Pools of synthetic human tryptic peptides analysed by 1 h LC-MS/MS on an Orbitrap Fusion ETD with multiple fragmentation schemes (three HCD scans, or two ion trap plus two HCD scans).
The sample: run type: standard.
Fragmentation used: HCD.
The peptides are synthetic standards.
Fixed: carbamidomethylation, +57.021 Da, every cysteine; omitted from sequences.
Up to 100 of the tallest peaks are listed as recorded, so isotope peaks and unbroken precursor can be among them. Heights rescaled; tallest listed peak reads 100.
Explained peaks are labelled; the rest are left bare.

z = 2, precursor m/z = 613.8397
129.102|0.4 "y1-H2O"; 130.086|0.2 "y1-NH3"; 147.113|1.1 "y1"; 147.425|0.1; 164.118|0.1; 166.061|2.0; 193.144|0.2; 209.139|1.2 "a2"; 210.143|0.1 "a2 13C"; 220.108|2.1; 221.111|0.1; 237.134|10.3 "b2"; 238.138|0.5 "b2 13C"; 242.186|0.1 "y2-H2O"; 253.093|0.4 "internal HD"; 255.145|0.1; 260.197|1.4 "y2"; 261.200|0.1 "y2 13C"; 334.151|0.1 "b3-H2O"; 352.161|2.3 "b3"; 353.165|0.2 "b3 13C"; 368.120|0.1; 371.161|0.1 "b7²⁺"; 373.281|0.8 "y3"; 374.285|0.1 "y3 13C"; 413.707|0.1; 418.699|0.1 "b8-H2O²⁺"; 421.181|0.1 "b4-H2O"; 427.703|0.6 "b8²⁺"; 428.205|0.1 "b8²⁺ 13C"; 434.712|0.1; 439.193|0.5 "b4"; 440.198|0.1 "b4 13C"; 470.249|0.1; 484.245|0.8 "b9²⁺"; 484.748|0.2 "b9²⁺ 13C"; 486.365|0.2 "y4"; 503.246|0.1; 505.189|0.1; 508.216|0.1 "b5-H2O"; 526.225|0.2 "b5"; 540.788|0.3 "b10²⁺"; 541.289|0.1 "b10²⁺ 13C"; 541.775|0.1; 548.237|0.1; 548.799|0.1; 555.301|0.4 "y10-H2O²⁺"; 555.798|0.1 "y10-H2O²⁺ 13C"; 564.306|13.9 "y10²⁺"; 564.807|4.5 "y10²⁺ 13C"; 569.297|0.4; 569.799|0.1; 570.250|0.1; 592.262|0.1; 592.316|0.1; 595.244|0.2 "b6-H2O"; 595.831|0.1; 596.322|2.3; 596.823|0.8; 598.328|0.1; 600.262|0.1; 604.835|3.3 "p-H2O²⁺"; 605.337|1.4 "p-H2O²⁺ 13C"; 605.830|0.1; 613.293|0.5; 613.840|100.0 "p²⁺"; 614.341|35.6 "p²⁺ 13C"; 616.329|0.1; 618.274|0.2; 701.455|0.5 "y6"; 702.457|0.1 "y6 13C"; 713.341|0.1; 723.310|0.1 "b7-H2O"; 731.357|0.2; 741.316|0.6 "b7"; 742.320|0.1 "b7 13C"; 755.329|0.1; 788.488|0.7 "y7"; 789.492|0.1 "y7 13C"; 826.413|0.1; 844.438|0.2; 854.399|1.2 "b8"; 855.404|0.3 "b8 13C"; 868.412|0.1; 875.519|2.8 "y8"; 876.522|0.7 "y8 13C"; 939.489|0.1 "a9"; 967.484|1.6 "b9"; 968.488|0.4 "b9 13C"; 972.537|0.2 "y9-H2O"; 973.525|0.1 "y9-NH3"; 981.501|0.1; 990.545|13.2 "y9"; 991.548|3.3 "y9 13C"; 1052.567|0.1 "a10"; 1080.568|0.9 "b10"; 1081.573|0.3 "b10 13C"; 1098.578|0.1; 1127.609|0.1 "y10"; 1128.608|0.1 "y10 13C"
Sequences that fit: {"VHDSSSQILLK": "99%"}
Modified residues: none
Calculated monoisotopic mass: 1225.6667 Da
Precursor mass error: -1.5 ppm
Matched intensity: 95%
Cleavages seen: 9 of 10
Measured neutral mass: 1225.665 Da
Order taken from the database: S6-Q7